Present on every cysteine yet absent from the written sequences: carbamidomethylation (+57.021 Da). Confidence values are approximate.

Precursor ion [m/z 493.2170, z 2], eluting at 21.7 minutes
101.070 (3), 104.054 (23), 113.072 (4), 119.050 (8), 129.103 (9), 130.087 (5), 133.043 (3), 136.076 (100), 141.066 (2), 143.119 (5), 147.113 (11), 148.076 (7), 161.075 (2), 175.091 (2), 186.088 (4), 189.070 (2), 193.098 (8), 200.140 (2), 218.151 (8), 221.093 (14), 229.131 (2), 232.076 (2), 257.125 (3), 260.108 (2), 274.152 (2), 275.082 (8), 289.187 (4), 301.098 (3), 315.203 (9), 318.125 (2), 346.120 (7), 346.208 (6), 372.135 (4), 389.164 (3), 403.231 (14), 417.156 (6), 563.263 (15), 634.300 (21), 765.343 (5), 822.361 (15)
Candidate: YGMACGGAAK, probability 0.99
Mods: only the fixed ones; Chemical formula: C40H64N12O13S2; Calculated mass: 984.4157 Da; Mass error: +3.8 ppm
Peak annotations: 136.076 (Imm-Y) | 104.054 (Imm-M) | 634.300 (y7) | 563.263 (y6) | 822.361 (y9) | 221.093 (b2) | 403.231 (y5) | 147.113 (y1) | 129.103 (y1-H2O) | 218.151 (y2) | 193.098 (a2) | 275.082 (internal CGG) | 346.120 (internal ACGG) | 346.208 (y4) | 130.087 (y1-NH3) | 765.343 (y8) | 186.088 (internal GGA) | 289.187 (y3) | 133.043 (Imm-C(cam)) | 257.125 (internal GGAA) | 189.070 (internal GM) | 232.076 (internal AC) | 161.075 (internal GM-CO) | 260.108 (internal GMA) | 200.140 (y2-H2O)

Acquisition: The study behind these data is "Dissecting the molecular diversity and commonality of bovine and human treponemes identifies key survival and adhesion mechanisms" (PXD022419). Experimental condition: organism: Treponema sp. T19; material: cell pellet. Digest: trypsin. The instrument used was Q Exactive.